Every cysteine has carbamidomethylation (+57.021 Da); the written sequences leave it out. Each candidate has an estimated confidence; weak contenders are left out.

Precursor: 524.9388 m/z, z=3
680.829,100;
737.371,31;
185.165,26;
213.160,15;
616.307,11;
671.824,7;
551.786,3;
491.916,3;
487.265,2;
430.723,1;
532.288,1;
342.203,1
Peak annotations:
a2 185.165
b2 213.160
b3 342.203
y7++ 430.723
y8++ 487.265
y12+++ 491.916
y4 532.288
y9++ 551.786
y10++ 616.307
y11-H2O++ 671.824
y11++ 680.829
y12++ 737.371
Plausible peptides:
1) VLEEELGRDWQAK	99%
PTMs: none
Chemical formula: C69H109N19O23
Theoretical neutral mass: 1571.7944 Da
Precursor error: +0.1 ppm
Bonds covered: 7 of 12
Measured neutral mass: 1571.795 Da
Order not shown by the fragments: G7-D9, W10-K13

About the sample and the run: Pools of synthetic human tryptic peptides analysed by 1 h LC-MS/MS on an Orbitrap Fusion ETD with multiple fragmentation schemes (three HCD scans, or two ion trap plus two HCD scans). Sample details: run type: standard. Ion dissociation was performed by HCD. Material: synthetic peptides.